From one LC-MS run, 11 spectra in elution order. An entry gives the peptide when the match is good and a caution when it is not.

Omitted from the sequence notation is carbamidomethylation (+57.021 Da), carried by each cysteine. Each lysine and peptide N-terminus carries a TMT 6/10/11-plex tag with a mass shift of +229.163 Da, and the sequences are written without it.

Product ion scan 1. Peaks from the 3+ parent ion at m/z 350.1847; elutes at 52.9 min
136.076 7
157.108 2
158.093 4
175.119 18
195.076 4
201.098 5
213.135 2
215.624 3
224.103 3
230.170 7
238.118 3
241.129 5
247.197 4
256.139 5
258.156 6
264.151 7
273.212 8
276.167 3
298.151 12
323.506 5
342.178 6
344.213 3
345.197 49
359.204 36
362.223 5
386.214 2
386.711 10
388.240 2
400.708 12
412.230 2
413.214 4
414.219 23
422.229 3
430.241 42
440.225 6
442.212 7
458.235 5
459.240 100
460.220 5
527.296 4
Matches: unassigned
Observed mass: 1047.532 Da

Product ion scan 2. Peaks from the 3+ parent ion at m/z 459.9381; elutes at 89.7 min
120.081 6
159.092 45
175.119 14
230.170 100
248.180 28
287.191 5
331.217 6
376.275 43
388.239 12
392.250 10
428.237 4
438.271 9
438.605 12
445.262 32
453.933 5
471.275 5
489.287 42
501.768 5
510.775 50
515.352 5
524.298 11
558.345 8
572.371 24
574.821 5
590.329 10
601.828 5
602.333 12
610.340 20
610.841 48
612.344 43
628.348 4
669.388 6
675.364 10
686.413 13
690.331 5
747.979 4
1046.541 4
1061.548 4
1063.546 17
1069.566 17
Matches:
#1 TGTWNGRK - moderate
Observed mass: 1376.792 Da
Peaks accounted for:
y1: 376.275
y5++: 445.262
y7++: 524.298
b1: 331.217
b2: 388.239
b3: 489.287
b4: 675.364
b7++: 501.768
y2-NH3: 515.352
y3-NH3: 572.371
y4-NH3: 686.413
b3-H2O: 471.275
parent-H2O+++: 453.933
imm(W): 159.092
cleaved tag: 230.170

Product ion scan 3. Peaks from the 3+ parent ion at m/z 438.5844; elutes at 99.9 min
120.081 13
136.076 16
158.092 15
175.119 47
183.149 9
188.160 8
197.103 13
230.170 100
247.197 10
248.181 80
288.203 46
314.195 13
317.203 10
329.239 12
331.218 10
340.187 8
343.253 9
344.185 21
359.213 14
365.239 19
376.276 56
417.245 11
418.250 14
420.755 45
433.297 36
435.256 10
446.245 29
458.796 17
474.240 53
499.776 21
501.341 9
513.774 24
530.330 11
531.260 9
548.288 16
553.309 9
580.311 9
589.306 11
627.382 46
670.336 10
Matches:
#1 EDGRPLELR - very high
Precursor error: +0.9 ppm
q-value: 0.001
Observed mass: 1312.731 Da
Peaks accounted for:
y1: 175.119
y2: 288.203
y3: 417.245
y4: 530.330
y5: 627.382
y5++: 314.195
y7++: 420.755
b1: 359.213
b2: 474.240
b3: 531.260
b4++: 344.185
b7++: 513.774
y1-NH3: 158.092
b4-NH3: 670.336
a1: 331.218
a2: 446.245
int PLE: 340.187
cleaved tag: 230.170

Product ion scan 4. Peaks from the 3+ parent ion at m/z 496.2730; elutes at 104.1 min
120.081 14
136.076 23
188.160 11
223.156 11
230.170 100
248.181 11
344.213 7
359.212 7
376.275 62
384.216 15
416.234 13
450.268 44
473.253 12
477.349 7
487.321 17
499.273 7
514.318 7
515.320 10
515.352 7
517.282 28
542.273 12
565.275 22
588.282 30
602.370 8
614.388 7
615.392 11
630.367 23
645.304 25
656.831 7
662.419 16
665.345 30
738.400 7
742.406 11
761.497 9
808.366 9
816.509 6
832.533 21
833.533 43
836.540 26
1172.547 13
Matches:
#1 ENDGYFRK - high
Precursor error: -0.7 ppm
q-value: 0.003
Observed mass: 1485.797 Da
Peaks accounted for:
y1: 376.275
y5++: 450.268
b1: 359.212
b2: 473.253
b3: 588.282
b4: 645.304
b5: 808.366
y2-NH3: 515.352
y3-NH3: 662.419
y6-NH3++: 499.273
imm(F): 120.081
imm(Y): 136.076
cleaved tag: 230.170

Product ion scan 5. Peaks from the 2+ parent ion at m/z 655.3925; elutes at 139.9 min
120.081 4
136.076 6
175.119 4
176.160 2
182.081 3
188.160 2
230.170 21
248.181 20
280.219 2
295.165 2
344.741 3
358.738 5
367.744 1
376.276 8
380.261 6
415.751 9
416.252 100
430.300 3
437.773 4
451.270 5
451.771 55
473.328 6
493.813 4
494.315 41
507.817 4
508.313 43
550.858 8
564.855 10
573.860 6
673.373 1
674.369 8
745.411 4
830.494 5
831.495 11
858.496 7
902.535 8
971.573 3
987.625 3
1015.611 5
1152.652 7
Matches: no confident match
Observed mass: 1308.770 Da

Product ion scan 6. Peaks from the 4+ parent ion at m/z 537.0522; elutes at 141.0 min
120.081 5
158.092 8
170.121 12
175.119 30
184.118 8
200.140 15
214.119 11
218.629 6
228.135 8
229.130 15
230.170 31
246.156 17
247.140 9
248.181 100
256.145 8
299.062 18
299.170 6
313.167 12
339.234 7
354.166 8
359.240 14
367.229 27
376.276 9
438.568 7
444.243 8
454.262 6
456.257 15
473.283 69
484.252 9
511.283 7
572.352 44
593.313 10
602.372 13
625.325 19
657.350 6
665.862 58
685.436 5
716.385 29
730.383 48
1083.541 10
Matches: not identified
Observed mass: 2144.180 Da

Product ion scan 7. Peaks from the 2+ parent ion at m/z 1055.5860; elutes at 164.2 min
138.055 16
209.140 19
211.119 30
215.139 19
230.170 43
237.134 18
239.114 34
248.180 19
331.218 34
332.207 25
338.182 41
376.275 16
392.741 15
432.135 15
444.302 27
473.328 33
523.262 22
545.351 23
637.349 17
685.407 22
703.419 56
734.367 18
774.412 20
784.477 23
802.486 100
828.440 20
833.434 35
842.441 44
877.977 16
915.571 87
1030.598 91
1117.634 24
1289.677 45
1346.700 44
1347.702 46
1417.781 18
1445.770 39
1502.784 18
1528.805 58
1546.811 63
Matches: unidentified
Observed mass: 2109.157 Da

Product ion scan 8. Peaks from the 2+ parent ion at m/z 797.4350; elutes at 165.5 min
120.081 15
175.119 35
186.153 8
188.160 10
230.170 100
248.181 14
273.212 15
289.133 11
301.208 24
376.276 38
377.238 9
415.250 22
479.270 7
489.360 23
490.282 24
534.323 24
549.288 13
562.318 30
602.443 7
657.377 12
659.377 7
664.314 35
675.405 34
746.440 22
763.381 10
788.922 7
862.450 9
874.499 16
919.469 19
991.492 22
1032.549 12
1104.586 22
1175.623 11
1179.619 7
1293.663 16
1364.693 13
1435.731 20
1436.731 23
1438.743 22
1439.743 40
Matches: none found
Observed mass: 1592.855 Da

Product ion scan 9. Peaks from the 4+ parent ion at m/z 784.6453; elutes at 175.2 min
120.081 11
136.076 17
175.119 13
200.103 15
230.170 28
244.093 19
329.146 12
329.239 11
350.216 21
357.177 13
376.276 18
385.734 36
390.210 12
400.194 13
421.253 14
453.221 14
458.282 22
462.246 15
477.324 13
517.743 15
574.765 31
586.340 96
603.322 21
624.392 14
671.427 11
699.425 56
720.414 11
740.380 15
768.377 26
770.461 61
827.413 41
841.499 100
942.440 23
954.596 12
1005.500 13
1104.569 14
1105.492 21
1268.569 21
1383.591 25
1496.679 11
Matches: no confident match
Observed mass: 3134.552 Da

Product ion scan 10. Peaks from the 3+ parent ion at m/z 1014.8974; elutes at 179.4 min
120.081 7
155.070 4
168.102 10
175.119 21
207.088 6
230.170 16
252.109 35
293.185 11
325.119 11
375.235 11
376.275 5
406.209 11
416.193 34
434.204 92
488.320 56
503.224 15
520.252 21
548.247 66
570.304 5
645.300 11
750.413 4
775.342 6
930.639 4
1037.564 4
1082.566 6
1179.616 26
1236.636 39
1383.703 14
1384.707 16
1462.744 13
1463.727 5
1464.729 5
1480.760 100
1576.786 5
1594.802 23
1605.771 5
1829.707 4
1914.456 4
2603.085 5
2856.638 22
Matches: no reliable match
Observed mass: 3041.670 Da

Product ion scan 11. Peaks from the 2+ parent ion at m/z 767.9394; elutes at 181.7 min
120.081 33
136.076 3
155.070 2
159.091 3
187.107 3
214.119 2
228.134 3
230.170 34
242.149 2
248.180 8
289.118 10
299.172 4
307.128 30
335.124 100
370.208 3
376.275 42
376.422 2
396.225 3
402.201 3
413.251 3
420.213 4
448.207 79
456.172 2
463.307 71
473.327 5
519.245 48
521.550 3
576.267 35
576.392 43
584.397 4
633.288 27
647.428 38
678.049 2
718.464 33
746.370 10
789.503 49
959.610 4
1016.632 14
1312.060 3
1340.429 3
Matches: no peptide assigned
Observed mass: 1533.864 Da

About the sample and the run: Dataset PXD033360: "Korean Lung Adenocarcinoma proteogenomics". Material from Homo sapiens was analysed. Enzyme used for proteolysis: trypsin. Fragmentation: HCD; instrument: Q Exactive.